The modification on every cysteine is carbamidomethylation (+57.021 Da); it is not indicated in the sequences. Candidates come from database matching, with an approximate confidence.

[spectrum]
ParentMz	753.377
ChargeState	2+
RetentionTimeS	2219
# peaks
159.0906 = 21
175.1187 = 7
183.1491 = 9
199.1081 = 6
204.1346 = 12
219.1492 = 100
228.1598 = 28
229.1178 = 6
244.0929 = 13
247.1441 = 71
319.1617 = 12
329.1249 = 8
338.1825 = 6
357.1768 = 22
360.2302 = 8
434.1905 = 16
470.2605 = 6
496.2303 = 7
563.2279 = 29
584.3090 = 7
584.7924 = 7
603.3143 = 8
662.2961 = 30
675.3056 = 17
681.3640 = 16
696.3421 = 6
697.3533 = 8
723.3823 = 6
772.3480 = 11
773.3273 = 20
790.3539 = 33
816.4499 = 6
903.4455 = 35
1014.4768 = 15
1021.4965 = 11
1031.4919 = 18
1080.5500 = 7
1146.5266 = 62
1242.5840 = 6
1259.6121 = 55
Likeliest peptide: FVIDQLQVEDDGK
Probability correct: 99%
Chemical formula: C66H104N16O24
Share of listed intensity explained: 76%
Backbone bonds with an ion: 10 of 12
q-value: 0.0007
Protein: Polymeric immunoglobulin receptor (PIGR, A0A9L0T780)
Residues: 306-318
Observed mass: 1504.739 Da
Cleavage: one end was not made by the enzyme
Fragment ions: 204.1346 y2; 219.1492 a2; 229.1178 int. ID; 244.0929 int. DQ; 247.1441 b2; 319.1617 y3; 357.1768 int. IDQ; 360.2302 b3; 434.1905 y4; 470.2605 int. IDQL; 563.2279 y5; 603.3143 b5; 662.2961 y6; 772.3480 y7-H2O; 773.3273 y7-NH3; 790.3539 y7; 903.4455 y8; 1014.4768 y9-NH3; 1031.4919 y9; 1146.5266 y10; 1242.5840 y11-NH3; 1259.6121 y11

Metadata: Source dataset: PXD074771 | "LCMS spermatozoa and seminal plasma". In terms of species, the sample is from Equus caballus. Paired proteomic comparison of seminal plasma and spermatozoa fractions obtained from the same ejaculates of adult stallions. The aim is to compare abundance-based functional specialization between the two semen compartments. Ejaculates separated into seminal plasma and sperm pellet; proteins digested and analysed by Vanquish nanoLC with Orbitrap Exploris 240 in DDA mode; Sequest HT search against horse UniProt proteome, 1% FDR. Sample details: material: spermatozoa (semen pellet). For digestion, trypsin was used. Ion dissociation was performed by HCD.